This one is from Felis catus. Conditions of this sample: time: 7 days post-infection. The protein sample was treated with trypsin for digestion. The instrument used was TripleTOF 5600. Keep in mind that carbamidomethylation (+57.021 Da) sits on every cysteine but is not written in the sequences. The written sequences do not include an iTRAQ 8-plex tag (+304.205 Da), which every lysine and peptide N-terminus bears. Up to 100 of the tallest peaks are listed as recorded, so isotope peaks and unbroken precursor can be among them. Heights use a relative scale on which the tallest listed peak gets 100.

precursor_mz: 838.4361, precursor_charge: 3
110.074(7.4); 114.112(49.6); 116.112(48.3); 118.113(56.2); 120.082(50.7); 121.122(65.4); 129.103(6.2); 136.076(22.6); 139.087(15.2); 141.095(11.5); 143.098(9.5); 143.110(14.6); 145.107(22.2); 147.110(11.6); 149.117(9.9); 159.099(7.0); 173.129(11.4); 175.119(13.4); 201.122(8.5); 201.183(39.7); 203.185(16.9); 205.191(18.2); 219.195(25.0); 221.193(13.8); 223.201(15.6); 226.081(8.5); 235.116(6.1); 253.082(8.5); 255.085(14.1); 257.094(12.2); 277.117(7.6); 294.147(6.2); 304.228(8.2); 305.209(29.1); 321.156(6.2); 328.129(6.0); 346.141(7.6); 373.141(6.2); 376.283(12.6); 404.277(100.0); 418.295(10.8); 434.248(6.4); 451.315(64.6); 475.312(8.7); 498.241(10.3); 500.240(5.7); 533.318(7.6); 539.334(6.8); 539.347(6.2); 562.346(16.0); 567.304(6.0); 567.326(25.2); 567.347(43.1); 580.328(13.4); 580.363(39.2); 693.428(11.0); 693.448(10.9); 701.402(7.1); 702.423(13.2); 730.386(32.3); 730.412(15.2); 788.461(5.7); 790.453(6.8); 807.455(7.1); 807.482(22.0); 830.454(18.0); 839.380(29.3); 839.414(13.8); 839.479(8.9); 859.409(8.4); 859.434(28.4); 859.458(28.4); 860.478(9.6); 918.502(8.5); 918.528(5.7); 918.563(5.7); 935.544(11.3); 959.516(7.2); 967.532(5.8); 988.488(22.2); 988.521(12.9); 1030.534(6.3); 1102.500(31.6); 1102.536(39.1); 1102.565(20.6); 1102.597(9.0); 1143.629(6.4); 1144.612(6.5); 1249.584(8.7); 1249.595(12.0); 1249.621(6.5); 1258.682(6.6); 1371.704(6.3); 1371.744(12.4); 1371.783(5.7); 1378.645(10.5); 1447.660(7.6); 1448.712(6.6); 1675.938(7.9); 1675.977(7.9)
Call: VYYEENFESLQNLEK (prob. 99%)
Modifications: only the fixed ones | Chemical formula: C100[13C]14H173N25[15N]2O36 | Monoisotopic mass: 2512.2947 Da | Error: -3.3 ppm | Protein match: Collagen alpha-4(VI) chain-like (COL6A3, A0ABI7ZRI3) | Residues: 981-995 | Protein's organism: Felis catus | Measured neutral mass: 2512.286 Da
Interpreted peaks: 114.112 [reporter ion]; 116.112 [reporter ion]; 118.113 [reporter ion]; 121.122 [reporter ion]; 136.076 [Imm-Y]; 376.283 [a1]; 404.277 [b1]; 451.315 [y1]; 539.347 [a2]; 562.346 [y2-H2O]; 567.347 [b2]; 580.363 [y2]; 693.448 [y3]; 702.423 [a3]; 730.412 [b3]; 790.453 [y4-NH3]; 807.482 [y4]; 859.458 [b4]; 918.528 [y5-NH3]; 935.544 [y5]; 988.488 [b5]; 1102.536 [b6]; 1249.595 [b7]; 1378.645 [b8]; 1447.660 [b9-H2O]